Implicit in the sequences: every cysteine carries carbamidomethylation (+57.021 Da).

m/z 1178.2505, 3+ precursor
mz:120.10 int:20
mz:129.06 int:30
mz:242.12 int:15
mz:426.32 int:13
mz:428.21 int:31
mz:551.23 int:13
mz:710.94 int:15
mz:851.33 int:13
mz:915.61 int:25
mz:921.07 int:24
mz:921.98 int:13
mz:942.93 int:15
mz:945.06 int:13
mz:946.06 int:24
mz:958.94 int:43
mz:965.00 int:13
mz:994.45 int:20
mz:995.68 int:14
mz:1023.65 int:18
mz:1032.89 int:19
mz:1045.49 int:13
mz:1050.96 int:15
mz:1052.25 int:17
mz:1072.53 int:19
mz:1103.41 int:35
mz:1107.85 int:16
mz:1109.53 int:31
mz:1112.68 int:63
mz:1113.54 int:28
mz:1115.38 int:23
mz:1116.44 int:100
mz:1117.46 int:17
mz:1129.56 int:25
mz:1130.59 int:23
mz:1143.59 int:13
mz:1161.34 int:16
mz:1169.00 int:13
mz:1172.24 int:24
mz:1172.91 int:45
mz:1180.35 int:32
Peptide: KLADQCTGLQGFLIFHSFGGGTGSGFTSLLMER
Assignment confidence: 90%
Competing matches: none
Modifications: only the fixed ones
Theoretical neutral mass: 3531.7279 Da
Share of listed intensity explained: 33%
Backbone bonds with an ion: 11 of 32
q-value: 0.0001
Stretches of unproven order: K1-L2, A3-D4, Q5-Q10, G11-F12, G19-T22, G23-R33
Annotation:
- F immonium, 120.10
- b2, 242.12
- b4, 428.21
- b16^2, 915.61
- y18^2, 921.07
- b17^2, 958.94
- y19^2, 994.45
- b18-H2O^2, 1023.65
- b18^2, 1032.89
- y20^2, 1050.96
- y21^2, 1107.85
- b21-NH3^2 or b21-H2O^2, 1109.53
- b10, 1115.38
- b22^2, 1169.00

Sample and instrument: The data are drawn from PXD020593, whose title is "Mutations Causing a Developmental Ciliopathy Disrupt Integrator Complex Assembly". Species listed for the study: Drosophila melanogaster and Homo sapiens. Conditions of this sample: strain: S2. Digestion of the proteins employed trypsin. Run on Orbitrap Fusion. Expect fragment mass errors of up to 0.5 m/z.